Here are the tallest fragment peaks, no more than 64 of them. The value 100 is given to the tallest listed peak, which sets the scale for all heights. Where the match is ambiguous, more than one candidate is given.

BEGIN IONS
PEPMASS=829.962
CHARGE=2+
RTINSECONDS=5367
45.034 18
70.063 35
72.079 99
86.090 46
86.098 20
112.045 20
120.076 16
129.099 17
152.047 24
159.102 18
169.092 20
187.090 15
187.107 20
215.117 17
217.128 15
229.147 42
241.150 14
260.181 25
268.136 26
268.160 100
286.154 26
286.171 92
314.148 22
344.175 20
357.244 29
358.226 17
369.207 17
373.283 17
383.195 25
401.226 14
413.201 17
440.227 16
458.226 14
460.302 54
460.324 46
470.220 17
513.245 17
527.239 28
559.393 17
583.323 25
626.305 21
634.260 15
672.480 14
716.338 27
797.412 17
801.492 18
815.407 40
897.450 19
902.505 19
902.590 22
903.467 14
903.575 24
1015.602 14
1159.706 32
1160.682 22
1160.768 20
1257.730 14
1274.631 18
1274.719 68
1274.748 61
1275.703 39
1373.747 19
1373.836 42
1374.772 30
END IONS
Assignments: imm. V at 72.08, imm. L/I at 86.10, y1-H2O at 129.10, b2-H2O at 169.09, b2 at 187.11, b3-H2O at 268.16, b3 at 286.17, y3 at 373.28, y4 at 460.30, y5 at 559.39, b7-H2O at 626.31, y6 at 672.48, y7 at 801.49, y8 at 902.59, y9 at 1015.60, y11 at 1159.71, y12-NH3 at 1257.73, y12 at 1274.72, y12 iso1 at 1275.70, y13 at 1373.75, y13 iso1 at 1374.77
Best hit: VSVVDGSLTELVSILK, secure, 99%
Modified residues: none; Elemental formula: C74H131N17O25; Explained intensity: 42%; Backbone bonds with an ion: 11 of 15; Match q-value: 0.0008; From protein: Glyceraldehyde-3-phosphate dehydrogenase (LBCZ_0834, A0AAD1ES70); Taxon: Lacticaseibacillus casei; Measured neutral mass: 1657.909 Da; Order not fixed by the main ion series: V1-S2, G6-S7, I14-K16

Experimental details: The sample: organism: Lactobacillus reuteri; strain: ATCC 23272; material: membrane vesicles; time: 60 h growth; medium: MRS broth, anaerobic. Digestion enzyme: trypsin. Instrument = TripleTOF 5600.